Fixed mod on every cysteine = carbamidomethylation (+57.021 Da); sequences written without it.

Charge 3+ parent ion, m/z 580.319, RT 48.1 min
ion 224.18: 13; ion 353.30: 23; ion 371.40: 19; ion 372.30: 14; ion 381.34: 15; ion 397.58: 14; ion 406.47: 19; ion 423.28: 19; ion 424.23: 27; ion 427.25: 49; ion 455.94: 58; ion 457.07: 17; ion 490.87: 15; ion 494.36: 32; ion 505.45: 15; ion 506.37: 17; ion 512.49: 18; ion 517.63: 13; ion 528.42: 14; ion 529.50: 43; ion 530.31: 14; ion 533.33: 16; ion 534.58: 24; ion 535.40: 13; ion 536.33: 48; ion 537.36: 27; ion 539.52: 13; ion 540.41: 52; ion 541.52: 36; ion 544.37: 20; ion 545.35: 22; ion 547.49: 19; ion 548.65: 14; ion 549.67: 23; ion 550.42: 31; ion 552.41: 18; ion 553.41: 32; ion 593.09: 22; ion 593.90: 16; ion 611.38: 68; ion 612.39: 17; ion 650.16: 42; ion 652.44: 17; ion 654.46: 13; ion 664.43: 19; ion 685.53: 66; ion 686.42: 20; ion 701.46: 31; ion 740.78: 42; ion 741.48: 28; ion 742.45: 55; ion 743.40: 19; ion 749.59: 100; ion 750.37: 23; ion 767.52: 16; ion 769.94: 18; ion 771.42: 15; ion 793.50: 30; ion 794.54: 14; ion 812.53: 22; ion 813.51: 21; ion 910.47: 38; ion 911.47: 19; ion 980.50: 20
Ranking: {"QLQALKFPAMAIHS(fo)R": 0.85}
Elemental formula: C78H127N23O20S
Monoisotopic mass: 1737.9348 Da
Share of listed intensity explained: 47%
Bonds covered: 9 of 14
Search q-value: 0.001
Protein: RNA helicase (TCDM_04204, V5B1V6)
Position in protein: 302-316
Organism: Trypanosoma cruzi
Annotated peaks:
427.25,y3
540.41,y4
611.38,y5
742.45,y6
910.47,y8
455.94,y8++
529.50,y9++
650.16,y11++
685.53,y12++
749.59,y13++
224.18,b2-H2O
423.28,b4-H2O
424.23,b4-NH3
536.33,b5-H2O
664.43,b6-H2O
654.46,a6
353.30,b3-NH3 or y9+++
612.39,y5 isotope
743.40,y6 isotope
911.47,y8 isotope

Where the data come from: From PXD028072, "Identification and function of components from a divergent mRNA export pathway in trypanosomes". The material is from Trypanosoma cruzi Dm28c. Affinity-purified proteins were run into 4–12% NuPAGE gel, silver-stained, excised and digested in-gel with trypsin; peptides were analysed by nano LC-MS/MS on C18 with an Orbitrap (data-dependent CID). Recorded for this sample: strain: Dm28c; treatment: pull-down bait TcSub2. The digesting enzyme was trypsin. Measurements were performed with LTQ Orbitrap XL ETD as the instrument. MS2 resolution: low (0.5 m/z tolerance).